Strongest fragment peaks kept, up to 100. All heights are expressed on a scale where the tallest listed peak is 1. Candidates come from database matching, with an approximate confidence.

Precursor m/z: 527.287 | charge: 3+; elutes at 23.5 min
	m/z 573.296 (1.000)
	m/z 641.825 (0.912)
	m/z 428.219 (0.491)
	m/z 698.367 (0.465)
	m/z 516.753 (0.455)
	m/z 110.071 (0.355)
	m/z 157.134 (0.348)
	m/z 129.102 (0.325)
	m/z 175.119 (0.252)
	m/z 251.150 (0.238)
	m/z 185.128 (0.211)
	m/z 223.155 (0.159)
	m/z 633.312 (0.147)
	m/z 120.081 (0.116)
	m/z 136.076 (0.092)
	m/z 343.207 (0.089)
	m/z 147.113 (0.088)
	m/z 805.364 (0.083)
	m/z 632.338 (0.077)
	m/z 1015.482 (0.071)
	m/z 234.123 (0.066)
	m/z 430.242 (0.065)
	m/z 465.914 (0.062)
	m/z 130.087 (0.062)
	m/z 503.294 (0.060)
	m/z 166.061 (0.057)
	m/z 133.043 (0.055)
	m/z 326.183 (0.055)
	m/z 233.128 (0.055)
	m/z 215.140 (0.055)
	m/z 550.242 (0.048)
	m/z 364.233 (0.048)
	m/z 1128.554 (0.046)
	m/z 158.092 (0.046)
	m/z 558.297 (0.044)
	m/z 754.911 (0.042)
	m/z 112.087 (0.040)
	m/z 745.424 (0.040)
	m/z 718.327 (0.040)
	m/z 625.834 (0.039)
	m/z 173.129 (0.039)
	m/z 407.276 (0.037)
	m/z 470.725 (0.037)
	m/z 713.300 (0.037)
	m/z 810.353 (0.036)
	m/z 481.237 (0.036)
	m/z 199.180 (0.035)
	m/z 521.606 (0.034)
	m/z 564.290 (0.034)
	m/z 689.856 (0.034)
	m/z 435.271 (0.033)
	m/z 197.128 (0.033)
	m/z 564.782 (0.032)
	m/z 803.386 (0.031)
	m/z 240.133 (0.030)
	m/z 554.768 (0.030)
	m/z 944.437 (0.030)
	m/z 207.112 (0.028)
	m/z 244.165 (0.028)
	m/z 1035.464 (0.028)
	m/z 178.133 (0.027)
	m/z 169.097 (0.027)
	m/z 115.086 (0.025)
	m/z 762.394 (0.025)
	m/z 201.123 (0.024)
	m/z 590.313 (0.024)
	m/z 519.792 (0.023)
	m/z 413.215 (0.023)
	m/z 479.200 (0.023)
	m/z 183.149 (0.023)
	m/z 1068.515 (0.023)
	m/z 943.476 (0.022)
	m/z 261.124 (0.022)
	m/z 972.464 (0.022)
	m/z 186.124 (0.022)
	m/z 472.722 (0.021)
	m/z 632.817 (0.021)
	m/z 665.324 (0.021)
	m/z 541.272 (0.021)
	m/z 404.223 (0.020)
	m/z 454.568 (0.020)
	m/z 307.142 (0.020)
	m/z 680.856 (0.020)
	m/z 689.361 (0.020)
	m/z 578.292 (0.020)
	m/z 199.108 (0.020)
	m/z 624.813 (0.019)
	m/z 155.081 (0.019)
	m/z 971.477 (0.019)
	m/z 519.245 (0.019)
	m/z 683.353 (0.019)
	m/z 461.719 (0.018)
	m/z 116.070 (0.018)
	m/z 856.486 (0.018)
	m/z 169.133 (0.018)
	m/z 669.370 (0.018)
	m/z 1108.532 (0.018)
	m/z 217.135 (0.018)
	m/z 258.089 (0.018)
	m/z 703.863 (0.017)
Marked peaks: 573.296 = y10 2+; 641.825 = y11 2+; 428.219 = y11 3+; 698.367 = y12 2+; 516.753 = y9 2+; 110.071 = H immonium; 157.134 = a2; 175.119 = y1; 251.150 = internal LH; 185.128 = b2; 223.155 = internal LH-CO; 633.312 = y11-NH3 2+; 343.207 = y3; 805.364 = y7; 1015.482 = y9-NH3; 430.242 = y4; 465.914 = y12 3+; 133.043 = C(cam) immonium; 326.183 = y3-NH3; 364.233 = internal LLH; 1128.554 = y10-NH3; 158.092 = y1-NH3; 558.297 = y5; 754.911 = y13 2+; 112.087 = R-NH3 immonium; 718.327 = y6; 407.276 = a4; 481.237 = y8 2+; 521.606 = precursor-NH3 3+; 564.290 = y10-H2O 2+; 689.856 = y12-NH3 2+; 435.271 = b4; 564.782 = y10-NH3 2+; 944.437 = y8-NH3; 207.112 = y4-NH3 2+; 169.097 = internal PA; 413.215 = y4-NH3; 472.722 = y8-NH3 2+; 632.817 = y11-H2O 2+; 541.272 = y5-NH3; 689.361 = y12-H2O 2+
Sequence: ALLHLARSC[+57.0215]QSPAR
How sure: 0.99
Alternative assignments: none in contention
PTMs: carbamidomethylation on C9; Molecular formula: C66H114N24O19S; Calculated mass: 1578.8413 Da; Share of listed intensity explained: 74%; Backbone bonds with an ion: 12 of 13

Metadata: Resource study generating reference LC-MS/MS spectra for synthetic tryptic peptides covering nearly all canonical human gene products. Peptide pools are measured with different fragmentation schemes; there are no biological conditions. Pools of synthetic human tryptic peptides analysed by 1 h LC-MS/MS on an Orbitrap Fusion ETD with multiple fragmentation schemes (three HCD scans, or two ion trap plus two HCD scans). Sample details: run type: standard. The technique used to fragment the peptides was HCD. Source: synthetic peptides.